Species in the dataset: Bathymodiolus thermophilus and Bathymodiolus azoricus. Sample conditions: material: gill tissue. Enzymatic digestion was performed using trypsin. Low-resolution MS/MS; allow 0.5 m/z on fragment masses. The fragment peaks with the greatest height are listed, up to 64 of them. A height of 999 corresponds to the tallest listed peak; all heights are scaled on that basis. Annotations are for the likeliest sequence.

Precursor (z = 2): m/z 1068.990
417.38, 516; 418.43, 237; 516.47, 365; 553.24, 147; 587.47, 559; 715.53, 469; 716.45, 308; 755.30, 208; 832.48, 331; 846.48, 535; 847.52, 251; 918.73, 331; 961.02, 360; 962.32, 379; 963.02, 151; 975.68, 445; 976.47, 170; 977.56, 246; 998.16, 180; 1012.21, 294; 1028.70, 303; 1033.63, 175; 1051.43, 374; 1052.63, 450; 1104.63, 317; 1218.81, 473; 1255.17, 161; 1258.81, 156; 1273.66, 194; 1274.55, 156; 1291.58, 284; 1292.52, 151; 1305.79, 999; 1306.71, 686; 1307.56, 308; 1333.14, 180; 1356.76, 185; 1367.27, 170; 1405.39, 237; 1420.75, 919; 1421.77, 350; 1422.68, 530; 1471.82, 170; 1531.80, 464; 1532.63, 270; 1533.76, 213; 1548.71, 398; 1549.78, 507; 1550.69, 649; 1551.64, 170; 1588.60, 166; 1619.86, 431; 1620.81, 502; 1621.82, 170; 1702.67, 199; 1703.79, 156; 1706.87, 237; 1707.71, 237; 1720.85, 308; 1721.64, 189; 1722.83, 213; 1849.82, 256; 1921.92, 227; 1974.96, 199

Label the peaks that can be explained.
y4 417.38
y5 516.47
y6 587.47
y7 715.53
y8 846.48
y9 975.68
y10 1104.63
y11 1218.81
y12 1305.79
y13 1420.75
y14 1548.71
y15 1619.86
y16 1706.87
y17++ 918.73
y18++ 962.32
b8 832.48
b10 1033.63
b12 1291.58
b13 1422.68
b14 1550.69
b15 1621.82
b16 1720.85
b12-H2O 1273.66
y8 isotope 847.52
b12-H2O isotope 1274.55
b12 isotope 1292.52
y12 isotope 1306.71
y13 isotope 1421.77
b14 isotope 1551.64
y15 isotope 1620.81
y16 isotope 1707.71

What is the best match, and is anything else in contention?
LTSESAQDSNEEMQAVQAAK
Confidence in the match: very high

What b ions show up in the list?
b8, b10, b12, b13, b14, b15 and b16.